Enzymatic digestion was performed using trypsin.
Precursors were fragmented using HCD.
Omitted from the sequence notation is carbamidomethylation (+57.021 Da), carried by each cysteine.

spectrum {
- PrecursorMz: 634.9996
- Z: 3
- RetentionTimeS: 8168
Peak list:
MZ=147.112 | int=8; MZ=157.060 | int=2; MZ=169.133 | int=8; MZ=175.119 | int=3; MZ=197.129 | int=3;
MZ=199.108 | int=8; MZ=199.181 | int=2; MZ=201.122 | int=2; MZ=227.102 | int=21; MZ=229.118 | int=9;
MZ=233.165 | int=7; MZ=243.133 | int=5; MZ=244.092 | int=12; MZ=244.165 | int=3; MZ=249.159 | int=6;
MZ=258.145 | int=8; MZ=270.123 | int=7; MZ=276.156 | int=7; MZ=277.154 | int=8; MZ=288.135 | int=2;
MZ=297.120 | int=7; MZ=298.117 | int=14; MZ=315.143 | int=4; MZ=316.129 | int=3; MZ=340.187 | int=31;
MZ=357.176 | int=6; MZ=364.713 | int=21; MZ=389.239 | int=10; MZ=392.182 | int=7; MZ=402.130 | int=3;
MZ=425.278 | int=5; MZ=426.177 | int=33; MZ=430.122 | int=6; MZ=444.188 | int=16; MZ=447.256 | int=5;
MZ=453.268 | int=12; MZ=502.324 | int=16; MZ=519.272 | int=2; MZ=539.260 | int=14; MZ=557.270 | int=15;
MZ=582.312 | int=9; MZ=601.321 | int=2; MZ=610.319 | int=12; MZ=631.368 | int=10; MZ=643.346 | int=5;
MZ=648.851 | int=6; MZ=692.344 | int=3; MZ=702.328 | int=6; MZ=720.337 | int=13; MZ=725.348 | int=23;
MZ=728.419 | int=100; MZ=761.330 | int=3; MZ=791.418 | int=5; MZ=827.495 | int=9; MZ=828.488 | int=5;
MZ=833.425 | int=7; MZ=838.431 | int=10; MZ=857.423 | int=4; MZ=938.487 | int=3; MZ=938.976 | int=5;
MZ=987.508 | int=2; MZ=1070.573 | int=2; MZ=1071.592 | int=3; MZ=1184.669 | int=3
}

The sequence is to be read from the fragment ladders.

Precursor at m/z 634.9996 and 3+, hence neutral mass 1901.977 Da.

y ladder as read from the C-terminus, with water plus a proton (19.018) as the base:
y1 147.112: +128.094 = K
y2 276.156: +129.044 = E
y3 389.239: +113.083 = L/I
y4 502.324: +113.085 = L/I
y5 631.368: +129.044 = E
y6 728.419: +97.051 = P
y7 827.495: +99.076 = V
y9 1070.573: +243.078 = perhaps D + Q, or E + N (order unknown)
From the final y ion to the whole peptide (MH+): 832.41 = an unread stretch

b series, reading in from the N-terminus, initial value a proton (1.007):
b2 316.129: +315.122 = perhaps E + W (order unknown)
b3 444.188: +128.059 = Q
b4 557.270: +113.082 = L/I
b5 720.337: +163.067 = Y
b6 833.425: +113.088 = L/I

Result: [315.122]QLYL[243.078]VPELLEK, incomplete where a mass is shown. Any L could be I.

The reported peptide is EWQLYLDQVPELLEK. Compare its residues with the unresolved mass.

315.122: EW, 315.122 by calculation
243.078: DQ, 243.086 by calculation
The whole peptide comes to 1901.977 Da, against 1901.977 measured.

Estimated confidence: 99%
Ion assignments: 147.112 = y1, 169.133 = internal VP-CO, 197.129 = internal VP, 199.108 = internal PE-CO, 201.122 = internal LD-CO, 227.102 = internal PE, 229.118 = internal LD, 243.133 = internal EL, 244.092 = internal DQ, 249.159 = internal LY-CO, 258.145 = y2-H2O, 276.156 = y2, 277.154 = internal LY, 288.135 = a2, 298.117 = b2-H2O, 315.143 = internal WQ, 316.129 = b2, 340.187 = internal PEL, 357.176 = internal LDQ, 364.713 = y6++, 389.239 = y3, 392.182 = internal YLD, 426.177 = b3-H2O, 444.188 = b3, 453.268 = internal PELL, 502.324 = y4, 539.260 = b4-H2O, 557.270 = b4, 582.312 = internal PELLE, 631.368 = y5, 692.344 = a5, 702.328 = b5-H2O, 720.337 = b5, 728.419 = y6, 827.495 = y7, 833.425 = b6, 1070.573 = y9